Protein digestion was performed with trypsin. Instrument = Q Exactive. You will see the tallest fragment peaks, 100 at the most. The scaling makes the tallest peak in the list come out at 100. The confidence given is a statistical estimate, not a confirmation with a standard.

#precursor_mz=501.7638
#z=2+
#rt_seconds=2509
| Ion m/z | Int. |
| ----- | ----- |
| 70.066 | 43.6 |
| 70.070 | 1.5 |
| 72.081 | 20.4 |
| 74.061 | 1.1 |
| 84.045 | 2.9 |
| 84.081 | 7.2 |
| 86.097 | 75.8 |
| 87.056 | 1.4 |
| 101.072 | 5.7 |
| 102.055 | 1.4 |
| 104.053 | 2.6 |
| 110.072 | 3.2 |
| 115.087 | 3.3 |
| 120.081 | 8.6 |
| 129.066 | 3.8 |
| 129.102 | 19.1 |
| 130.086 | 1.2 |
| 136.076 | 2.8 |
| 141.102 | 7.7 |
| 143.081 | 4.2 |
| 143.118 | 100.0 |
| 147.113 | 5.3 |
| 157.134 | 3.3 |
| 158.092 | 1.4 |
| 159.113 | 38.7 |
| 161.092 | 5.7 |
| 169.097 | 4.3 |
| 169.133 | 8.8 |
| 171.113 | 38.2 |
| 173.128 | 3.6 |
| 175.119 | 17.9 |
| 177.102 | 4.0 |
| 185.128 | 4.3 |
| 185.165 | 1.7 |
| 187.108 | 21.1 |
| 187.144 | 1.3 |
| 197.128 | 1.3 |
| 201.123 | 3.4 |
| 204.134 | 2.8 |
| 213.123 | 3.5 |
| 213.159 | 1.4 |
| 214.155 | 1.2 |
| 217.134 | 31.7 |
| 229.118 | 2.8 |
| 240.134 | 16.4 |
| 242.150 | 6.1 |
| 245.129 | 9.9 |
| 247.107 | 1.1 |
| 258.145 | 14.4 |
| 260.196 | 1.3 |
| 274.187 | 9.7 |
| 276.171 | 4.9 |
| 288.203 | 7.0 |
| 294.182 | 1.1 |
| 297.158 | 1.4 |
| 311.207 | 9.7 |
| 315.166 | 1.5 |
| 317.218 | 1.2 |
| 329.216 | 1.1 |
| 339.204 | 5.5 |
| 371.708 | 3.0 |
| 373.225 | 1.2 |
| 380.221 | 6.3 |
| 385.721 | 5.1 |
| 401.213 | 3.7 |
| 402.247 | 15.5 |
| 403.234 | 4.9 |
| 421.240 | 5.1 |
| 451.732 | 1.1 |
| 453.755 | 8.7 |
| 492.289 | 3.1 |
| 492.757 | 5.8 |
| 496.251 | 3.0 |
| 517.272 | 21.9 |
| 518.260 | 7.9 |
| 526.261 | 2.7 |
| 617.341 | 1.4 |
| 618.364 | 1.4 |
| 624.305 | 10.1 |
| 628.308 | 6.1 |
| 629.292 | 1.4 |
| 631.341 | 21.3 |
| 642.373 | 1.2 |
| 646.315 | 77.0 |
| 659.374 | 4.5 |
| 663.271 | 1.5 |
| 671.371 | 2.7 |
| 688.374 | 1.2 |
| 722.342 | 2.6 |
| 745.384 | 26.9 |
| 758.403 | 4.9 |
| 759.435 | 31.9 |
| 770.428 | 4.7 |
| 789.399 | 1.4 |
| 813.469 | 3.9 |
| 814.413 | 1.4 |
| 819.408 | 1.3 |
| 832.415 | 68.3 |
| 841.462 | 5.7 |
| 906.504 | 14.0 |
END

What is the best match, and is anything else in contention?
GLSVEDNIR, probability 99%

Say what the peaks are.
y1+ +R = 175.12 | y2+ +I = 288.20 | y3+ +N = 402.25 | y4+ +D = 517.27 | y5+ +E = 646.32 | y6+ +V = 745.38 | y7+ +S = 832.42 | b2+ +GL = 171.11 | b3+ +S = 258.15 | y1-NH3+ = 158.09 | y5-H2O+ = 628.31 | y5-NH3+ = 629.29 | b3-H2O+ = 240.13 | b4-H2O+ = 339.20 | a2+ = 143.12 | p-H2O++ = 492.76 | int SV-CO = 159.11 | int SV-H2O = 169.10 | int LS-CO = 173.13 | int SV = 187.11 | int LS = 201.12 | int VE = 229.12 | imm(V) = 72.08 | imm(E-H2O) = 84.05 | imm(L/I) = 86.10 | imm(N) = 87.06 | imm(E) = 102.06

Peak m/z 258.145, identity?
m/z 258.145 is labelled b3+, which refers to the first 3 residues (GLS), charge 1+.